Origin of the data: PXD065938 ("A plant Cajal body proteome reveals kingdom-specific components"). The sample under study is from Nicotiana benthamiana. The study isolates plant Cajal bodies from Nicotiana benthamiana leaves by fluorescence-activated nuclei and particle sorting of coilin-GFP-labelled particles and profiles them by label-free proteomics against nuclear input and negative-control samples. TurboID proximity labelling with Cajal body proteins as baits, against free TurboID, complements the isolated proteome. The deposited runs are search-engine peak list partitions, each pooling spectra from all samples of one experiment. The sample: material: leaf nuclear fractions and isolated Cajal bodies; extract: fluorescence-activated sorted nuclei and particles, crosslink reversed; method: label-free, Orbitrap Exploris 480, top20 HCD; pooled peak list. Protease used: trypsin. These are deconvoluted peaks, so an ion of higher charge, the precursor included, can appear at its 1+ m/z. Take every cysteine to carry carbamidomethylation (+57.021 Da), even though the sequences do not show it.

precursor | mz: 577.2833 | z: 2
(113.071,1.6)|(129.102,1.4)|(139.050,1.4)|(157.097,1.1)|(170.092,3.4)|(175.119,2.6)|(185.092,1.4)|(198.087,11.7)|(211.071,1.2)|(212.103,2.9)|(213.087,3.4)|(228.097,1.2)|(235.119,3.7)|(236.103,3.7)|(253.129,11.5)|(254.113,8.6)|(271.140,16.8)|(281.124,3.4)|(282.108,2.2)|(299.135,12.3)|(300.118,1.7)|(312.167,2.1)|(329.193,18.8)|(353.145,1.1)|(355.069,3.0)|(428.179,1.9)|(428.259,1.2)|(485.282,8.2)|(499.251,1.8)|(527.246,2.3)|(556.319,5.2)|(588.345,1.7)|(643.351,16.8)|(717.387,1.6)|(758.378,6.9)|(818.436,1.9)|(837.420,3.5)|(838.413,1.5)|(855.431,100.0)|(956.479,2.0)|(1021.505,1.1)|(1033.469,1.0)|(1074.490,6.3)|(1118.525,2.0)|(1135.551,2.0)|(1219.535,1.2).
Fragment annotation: a1 at 113.071 | internal GV-CO at 129.102 | internal GV at 157.097 | a2 at 170.092 | y1 at 175.119 | internal PD-CO at 185.092 | b2 at 198.087 | internal PD at 213.087 | a3 at 271.140 | b3-H2O at 281.124 | b3-NH3 at 282.108 | b3 at 299.135 | internal PDS at 300.118 | y3-NH3 at 312.167 | y3 at 329.193 | internal PDSAG at 428.179 | y4 at 428.259 | y5 at 485.282 | internal PDSAGV at 527.246 | y6 at 556.319 | y7 at 643.351 | y8 at 758.378 | y9-H2O at 837.420 | y9 at 855.431 | y10 at 956.479
Putative peptide: (+26)-NGTPDSAGVPGR 0.80
Observed mass: 1152.552 Da